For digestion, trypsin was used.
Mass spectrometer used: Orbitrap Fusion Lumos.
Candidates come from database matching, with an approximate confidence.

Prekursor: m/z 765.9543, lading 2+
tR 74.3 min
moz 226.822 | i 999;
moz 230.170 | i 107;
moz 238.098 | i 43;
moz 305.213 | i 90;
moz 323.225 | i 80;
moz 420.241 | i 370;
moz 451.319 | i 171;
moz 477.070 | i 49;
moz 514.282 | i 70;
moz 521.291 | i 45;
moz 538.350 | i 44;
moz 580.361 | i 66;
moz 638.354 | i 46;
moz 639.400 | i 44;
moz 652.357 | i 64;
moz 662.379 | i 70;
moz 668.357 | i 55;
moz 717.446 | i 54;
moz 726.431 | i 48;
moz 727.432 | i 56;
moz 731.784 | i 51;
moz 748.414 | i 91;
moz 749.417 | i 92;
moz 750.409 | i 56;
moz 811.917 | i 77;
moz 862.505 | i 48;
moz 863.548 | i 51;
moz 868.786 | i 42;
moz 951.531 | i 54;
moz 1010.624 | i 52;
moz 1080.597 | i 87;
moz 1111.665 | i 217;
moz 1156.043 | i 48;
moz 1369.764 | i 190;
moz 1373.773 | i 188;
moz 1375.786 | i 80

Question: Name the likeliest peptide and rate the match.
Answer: (+304.21)-N(+0.98)TFLGLEK(+304.21) (confidence 99%)

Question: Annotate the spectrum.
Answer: 305.213 tag ion; 420.241 b1; 451.319 y1; 521.291 b2; 580.361 y2; 668.357 b3; 863.548 y5; 951.531 b6; 1010.624 y6; 1080.597 b7; 1111.665 y7

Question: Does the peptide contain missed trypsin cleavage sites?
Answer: No, none.

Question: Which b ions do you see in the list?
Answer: b1, b2, b3, b6 and b7.

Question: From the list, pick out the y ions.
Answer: y1, y2, y5, y6 and y7.